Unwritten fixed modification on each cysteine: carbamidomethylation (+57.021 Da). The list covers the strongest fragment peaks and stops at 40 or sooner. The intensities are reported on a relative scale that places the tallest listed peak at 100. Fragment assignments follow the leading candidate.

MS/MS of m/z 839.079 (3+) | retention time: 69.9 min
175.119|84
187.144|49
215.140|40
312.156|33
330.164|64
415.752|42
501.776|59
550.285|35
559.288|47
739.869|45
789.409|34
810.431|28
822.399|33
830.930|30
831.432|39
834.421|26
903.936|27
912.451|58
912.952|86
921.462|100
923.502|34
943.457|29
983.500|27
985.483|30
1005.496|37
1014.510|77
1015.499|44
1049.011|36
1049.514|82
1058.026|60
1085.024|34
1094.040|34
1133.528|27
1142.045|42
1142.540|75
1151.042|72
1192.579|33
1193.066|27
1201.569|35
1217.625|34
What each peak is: {"175.119": "y1", "415.752": "y6(2+)", "501.776": "y8(2+)", "559.288": "y9(2+)", "739.869": "y12(2+)", "789.409": "y13(2+)", "921.462": "y15(2+)", "1014.510": "y16(2+)", "1058.026": "y17(2+)", "1151.042": "y19(2+)", "1201.569": "y20(2+)", "215.140": "b2", "330.164": "b3", "550.285": "y9-H2O(2+)", "830.930": "y14-H2O(2+)", "912.451": "y15-H2O(2+)", "912.952": "y15-NH3(2+)", "1005.496": "y16-H2O(2+)", "1049.011": "y17-H2O(2+)", "1049.514": "y17-NH3(2+)", "1085.024": "y18-NH3(2+)", "1142.045": "y19-H2O(2+)", "1142.540": "y19-NH3(2+)", "1192.579": "y20-H2O(2+)", "1193.066": "y20-NH3(2+)", "312.156": "b3-H2O", "187.144": "a2", "831.432": "y14-H2O(2+) M+1"}
Peptide matches:
#1 LTDASWYTVVFDDGDERTLRR (prob. 99%)
Mods: none
Formula: C110H167N31O37
Matched intensity: 80%
Bonds covered: 12 of 20
Protein: AT-rich interactive domain-containing protein 4A (ARID4A, P29374)
Taxon: Homo sapiens
Precursor neutral mass: 2514.215 Da
Order not shown by the fragments: Y7-T8, V10-D12, G14-D15, E16-R20

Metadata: Taxon: Homo sapiens. Conditions of this sample: strain: U2OS; treatment: hydroxyurea; time: 24 h; extract: His10-SUMO-2 conjugate purification (denaturing). The digesting enzyme was trypsin. Fragmentation = HCD.